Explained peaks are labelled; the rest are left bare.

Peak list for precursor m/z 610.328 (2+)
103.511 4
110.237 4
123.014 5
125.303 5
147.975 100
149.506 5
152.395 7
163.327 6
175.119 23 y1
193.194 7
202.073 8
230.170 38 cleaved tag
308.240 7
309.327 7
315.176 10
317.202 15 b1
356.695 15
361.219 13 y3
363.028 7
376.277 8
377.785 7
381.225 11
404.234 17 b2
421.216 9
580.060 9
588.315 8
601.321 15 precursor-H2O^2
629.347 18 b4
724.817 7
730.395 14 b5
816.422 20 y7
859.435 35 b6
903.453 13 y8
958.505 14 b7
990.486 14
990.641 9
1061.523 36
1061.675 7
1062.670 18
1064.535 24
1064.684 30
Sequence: [TMT6plex]-SSPQTEVSR
Confidence: 0.99
Alternatives: none
Elemental formula: C47[13C]4H87N14[15N]O19
Intensity explained: 38%
Taxon: Canis lupus
Neutral mass: 1218.641 Da

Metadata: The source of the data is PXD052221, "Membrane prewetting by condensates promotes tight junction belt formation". The sample was obtained from Canis lupus familiaris. Experimental condition: strain: MDCK-II. enzyme=trypsin. The instrument was Orbitrap Fusion Lumos.